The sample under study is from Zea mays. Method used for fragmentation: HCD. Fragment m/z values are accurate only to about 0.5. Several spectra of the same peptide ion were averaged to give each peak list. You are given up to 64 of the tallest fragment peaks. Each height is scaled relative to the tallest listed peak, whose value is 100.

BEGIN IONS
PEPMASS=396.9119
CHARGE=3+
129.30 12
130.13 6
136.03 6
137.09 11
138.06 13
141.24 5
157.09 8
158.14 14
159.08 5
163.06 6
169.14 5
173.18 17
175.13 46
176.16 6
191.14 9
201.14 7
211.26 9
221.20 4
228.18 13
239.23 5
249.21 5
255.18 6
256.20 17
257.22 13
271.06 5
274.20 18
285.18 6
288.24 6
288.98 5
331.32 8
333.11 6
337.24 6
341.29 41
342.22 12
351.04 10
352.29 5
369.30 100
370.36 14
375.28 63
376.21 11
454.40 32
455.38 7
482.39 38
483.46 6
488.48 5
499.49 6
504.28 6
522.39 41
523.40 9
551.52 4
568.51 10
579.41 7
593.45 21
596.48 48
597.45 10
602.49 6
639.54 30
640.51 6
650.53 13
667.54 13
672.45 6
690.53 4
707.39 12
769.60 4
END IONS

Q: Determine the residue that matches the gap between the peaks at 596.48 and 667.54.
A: The spacing comes out at 71.06. That corresponds to alanine (A), residue mass 71.04.

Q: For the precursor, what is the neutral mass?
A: A neutral mass of 1187.714 Da follows from (m/z − 1.00728) × 3.

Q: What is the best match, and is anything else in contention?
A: RVLINAFTVR
Estimated confidence: 99%
Lower-ranked matches: none found

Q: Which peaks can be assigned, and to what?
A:
- y1-17, 158.14
- y1, 175.13
- a2, 228.18
- b2-17, 239.23
- b2, 256.20
- y2, 274.20
- a3, 341.29
- b3-17, 352.29
- b3, 369.30
- b3 isotope, 370.36
- y3, 375.28
- y3 isotope, 376.21
- a4, 454.40
- b4, 482.39
- b4 isotope, 483.46
- y4, 522.39
- y4 isotope, 523.40
- b5-17, 579.41
- y5, 593.45
- b5, 596.48
- b5 isotope, 597.45
- b6, 667.54
- y6, 707.39